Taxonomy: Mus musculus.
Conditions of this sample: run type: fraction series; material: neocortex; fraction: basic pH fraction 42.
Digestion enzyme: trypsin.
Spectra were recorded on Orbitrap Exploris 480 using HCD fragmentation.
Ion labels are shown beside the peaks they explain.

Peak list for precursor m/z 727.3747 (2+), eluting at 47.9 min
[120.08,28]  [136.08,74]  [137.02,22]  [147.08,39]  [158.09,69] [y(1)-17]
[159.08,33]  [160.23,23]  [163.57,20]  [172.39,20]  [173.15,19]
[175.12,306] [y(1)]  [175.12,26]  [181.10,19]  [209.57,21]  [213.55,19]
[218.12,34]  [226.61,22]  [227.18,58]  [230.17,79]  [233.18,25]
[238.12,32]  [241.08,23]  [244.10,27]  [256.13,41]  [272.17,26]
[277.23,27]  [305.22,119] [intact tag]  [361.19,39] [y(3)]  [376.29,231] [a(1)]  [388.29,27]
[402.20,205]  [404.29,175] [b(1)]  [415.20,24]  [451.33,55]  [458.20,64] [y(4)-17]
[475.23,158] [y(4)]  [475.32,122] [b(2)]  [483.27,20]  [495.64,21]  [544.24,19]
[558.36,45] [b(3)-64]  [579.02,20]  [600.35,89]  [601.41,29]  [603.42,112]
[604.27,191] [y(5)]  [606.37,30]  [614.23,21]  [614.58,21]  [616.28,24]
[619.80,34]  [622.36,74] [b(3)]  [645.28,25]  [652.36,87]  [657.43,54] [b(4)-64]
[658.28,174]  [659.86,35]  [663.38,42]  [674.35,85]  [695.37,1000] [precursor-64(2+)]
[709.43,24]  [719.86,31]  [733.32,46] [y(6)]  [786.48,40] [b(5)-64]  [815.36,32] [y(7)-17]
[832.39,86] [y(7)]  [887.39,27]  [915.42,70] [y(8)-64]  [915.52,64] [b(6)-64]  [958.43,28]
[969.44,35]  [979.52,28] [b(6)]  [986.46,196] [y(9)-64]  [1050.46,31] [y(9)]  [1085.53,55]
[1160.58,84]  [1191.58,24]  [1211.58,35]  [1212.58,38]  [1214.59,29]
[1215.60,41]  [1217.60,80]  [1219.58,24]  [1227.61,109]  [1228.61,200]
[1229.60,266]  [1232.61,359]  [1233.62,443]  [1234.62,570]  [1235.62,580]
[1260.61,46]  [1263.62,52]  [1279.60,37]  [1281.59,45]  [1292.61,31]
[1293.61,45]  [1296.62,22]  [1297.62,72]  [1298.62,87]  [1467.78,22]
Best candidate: [TMTpro]-VAM[Oxidation]VEENGER (very strong, 99%)
Modifications: a TMTpro tag on the N-terminus and oxidation on M3; Molecular formula: C53[13C]7H101N15[15N]2O22S; Precursor mass error: +10.0 ppm; Explained intensity: 37%; Cleavages seen: 8 of 9; Protein: NudC domain-containing protein 3 (Nudcd3, Q8R1N4); Position in protein: 228-237; Protein's organism: Mus musculus; Observed mass: 1452.735 Da; Order taken from the database: G8-E9